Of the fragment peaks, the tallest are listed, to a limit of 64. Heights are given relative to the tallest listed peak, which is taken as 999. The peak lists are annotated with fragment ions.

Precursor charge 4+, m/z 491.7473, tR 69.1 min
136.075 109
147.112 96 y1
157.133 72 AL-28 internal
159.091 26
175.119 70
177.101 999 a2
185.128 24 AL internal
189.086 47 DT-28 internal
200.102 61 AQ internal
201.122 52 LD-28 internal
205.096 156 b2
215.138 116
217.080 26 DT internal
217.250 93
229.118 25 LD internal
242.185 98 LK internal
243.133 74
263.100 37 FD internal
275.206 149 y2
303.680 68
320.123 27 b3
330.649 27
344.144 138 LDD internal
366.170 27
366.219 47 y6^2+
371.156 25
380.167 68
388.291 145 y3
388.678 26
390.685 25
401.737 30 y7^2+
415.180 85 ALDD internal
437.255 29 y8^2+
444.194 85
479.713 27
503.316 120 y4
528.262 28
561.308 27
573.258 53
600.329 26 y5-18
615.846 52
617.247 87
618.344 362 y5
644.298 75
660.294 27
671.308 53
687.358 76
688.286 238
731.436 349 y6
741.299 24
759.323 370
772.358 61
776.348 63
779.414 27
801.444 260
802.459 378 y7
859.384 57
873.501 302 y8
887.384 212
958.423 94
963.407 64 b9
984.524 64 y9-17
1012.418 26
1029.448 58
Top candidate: GFDTERDAAQAALDDLKK - 0.99
Modifications: none; Error: -2.3 ppm; Precursor neutral mass: 1962.960 Da; Stretches of unproven order: G1-F2, T4-A9

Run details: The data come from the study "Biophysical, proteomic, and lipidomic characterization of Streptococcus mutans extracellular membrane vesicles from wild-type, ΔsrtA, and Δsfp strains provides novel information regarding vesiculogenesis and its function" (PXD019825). Origin (species): Streptococcus mutans serotype C. The sample: material: cytoplasmic membrane; medium: Terleckyj defined medium; genotype: wild type. The digestion used trypsin. Spectra from Q Exactive HF.